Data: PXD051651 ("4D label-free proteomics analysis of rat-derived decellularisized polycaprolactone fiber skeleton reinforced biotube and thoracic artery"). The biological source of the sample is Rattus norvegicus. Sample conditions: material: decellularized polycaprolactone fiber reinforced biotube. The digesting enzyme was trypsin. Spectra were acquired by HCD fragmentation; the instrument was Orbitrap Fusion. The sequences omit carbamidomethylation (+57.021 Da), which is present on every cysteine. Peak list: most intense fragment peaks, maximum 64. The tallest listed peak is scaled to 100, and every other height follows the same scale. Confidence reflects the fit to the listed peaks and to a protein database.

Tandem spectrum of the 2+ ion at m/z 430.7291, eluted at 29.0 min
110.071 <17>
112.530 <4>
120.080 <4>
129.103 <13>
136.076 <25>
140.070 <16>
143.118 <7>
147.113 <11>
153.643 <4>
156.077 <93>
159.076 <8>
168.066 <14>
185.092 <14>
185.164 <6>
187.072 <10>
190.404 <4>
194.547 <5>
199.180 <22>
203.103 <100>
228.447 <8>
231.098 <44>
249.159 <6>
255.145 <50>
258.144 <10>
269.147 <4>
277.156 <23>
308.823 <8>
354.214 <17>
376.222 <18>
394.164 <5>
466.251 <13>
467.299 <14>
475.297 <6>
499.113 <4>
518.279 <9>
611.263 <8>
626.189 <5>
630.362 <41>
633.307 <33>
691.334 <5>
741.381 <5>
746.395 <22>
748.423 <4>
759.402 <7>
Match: TEYLVVH - firm, 99%
Modifications: none
Formula: C40H61N9O12
Monoisotopic mass: 859.4440 Da
Mass error: -0.4 ppm
Share of listed intensity explained: 62%
Cleavages seen: 6 of 6
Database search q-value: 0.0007
Residues whose order the peaks leave open: none
Fragment ions:
110.071 → H immonium
136.076 → Y immonium
156.077 → y1
203.103 → a2
231.098 → b2
249.159 → internal YL-CO
255.145 → y2
277.156 → internal YL
354.214 → y3
376.222 → internal YLV
394.164 → b3
467.299 → y4
630.362 → y5
759.402 → y6